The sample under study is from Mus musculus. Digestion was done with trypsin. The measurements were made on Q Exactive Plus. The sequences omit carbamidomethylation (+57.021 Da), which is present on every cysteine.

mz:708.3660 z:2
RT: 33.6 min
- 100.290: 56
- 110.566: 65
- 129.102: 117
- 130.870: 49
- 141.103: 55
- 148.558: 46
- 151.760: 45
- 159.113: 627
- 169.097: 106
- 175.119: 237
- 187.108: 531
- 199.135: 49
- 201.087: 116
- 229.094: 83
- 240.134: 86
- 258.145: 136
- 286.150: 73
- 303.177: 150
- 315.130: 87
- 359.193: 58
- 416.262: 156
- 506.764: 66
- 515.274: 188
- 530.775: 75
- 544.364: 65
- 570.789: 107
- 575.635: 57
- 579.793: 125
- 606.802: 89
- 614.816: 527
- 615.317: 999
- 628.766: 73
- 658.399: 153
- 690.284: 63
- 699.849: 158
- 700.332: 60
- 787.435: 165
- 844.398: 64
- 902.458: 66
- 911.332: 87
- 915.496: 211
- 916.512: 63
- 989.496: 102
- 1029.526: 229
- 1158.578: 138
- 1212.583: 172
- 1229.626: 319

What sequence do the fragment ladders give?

Precursor: m/z 708.3660; charge: 2+; neutral mass: 1414.717 Da.

y series, reading in from the C-terminus, initial value water plus a proton (19.018):
y1 175.119: +156.101 = R
y2 303.177: +128.058 = Q
y3 416.262: +113.085 = L/I
y4 544.364: +128.102 = K
y5 658.399: +114.035 = N
y6 787.435: +129.036 = E
y7 915.496: +128.061 = Q
y8 1029.526: +114.030 = N
y9 1158.578: +129.052 = E
y10 1229.626: +71.048 = A
Gap from the last y ion to MH+: 186.10 = tentatively W, or S + V, order unknown

b ladder, read from the N-terminal end, beginning with a proton (1.007):
b2 187.108: +186.101 = tentatively S + V, order unknown
b3 258.145: +71.037 = A

These singly charged ions give only part of the sequence: <186.101>AENQENKLQR. Any L could be I.

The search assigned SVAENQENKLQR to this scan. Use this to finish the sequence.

186.101 = SV (calculated 186.100)
Calculated mass 1414.716 Da; observed 1414.717 Da.

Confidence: very high, 99%
Matched peaks:
- 159.113: a2
- 169.097: b2-H2O
- 175.119: y1
- 187.108: b2
- 201.087: int AE
- 240.134: b3-H2O
- 258.145: b3
- 286.150: y2-NH3
- 303.177: y2
- 315.130: int AEN
- 416.262: y3
- 506.764: y8-NH3^2
- 515.274: y8^2
- 544.364: y4
- 570.789: y9-H2O^2
- 579.793: y9^2
- 606.802: y10-NH3^2
- 615.317: y10^2
- 658.399: y5
- 699.849: prec-NH3^2
- 787.435: y6
- 915.496: y7
- 1029.526: y8
- 1158.578: y9
- 1212.583: y10-NH3
- 1229.626: y10